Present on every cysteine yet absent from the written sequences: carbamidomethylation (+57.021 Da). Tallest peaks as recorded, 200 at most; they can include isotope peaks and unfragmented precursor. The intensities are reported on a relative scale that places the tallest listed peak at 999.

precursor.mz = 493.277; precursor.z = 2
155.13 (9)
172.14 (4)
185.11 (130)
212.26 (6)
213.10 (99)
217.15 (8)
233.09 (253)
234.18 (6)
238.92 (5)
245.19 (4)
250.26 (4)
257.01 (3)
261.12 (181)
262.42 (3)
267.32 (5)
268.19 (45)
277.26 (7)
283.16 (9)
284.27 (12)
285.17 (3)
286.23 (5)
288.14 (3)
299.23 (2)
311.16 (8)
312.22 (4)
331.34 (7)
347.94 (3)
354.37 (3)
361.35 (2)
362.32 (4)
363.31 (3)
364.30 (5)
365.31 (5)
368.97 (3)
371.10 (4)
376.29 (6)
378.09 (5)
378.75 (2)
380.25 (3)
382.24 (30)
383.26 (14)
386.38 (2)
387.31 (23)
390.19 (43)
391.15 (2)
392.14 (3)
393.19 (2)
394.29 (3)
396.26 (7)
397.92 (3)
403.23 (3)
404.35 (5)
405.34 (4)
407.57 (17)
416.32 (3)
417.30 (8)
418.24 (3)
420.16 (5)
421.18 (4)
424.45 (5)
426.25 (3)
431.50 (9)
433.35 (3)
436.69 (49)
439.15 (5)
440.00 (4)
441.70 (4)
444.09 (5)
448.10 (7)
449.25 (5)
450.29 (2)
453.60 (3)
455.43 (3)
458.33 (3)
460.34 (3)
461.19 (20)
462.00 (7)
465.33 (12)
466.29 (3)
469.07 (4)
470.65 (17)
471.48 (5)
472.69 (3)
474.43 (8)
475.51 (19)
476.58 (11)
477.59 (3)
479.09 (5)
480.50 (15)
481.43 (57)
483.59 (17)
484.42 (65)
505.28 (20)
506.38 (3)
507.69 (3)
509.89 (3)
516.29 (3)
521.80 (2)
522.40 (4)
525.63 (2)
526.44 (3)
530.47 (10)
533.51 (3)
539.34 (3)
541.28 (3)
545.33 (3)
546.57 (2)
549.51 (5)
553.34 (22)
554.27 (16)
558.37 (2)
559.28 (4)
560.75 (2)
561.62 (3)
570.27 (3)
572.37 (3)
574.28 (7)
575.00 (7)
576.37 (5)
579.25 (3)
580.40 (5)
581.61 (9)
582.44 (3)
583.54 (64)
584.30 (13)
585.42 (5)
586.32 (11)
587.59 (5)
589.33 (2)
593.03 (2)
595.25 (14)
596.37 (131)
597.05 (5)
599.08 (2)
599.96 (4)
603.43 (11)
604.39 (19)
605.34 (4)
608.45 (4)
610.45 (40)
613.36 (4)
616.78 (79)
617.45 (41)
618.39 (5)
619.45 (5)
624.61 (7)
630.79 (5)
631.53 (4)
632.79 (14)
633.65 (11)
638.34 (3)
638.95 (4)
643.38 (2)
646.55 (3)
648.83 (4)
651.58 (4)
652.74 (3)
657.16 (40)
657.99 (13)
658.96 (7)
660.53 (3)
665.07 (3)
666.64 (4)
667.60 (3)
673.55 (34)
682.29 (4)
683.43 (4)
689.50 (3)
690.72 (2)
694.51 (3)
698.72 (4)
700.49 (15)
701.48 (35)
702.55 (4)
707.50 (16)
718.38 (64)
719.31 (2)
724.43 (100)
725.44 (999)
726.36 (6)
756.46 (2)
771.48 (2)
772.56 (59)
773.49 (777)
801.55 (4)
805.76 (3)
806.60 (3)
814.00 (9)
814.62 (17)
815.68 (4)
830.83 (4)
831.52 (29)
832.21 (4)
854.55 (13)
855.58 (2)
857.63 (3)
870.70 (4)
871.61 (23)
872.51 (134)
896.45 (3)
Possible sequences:
* LFEDVNIK(+8.01) 99%
Theoretical neutral mass: 984.5371 Da | Share of listed intensity explained: 47% | Backbone bonds with an ion: 7 of 7 | Protein match: ABC transporter ATP-binding protein (NWMN_1303, A0A0H3KCP0) | Residues: 16-23 | Residues the ladder does not order: none
Assignments: a2 233.09, b2 261.12, y2 268.19, y3 382.24, b3 390.19, b3 iso1 391.15, y7²⁺ 436.69, y4 481.43, p-H2O²⁺ 484.42, b4 505.28, b4 iso1 506.38, y5 596.37, b6-NH3 701.48, b6-NH3 iso1 702.55, b6 718.38, b6 iso1 719.31, y6 725.44, y6 iso1 726.36, b7 831.52, y7 872.51

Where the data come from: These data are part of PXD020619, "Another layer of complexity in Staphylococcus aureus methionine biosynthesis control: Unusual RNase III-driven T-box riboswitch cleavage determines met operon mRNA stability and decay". The sample under study is from Staphylococcus aureus subsp. aureus str. Newman. Digestion protease: trypsin. The fragments were produced by CID. Low-resolution MS/MS; allow 0.5 m/z on fragment masses.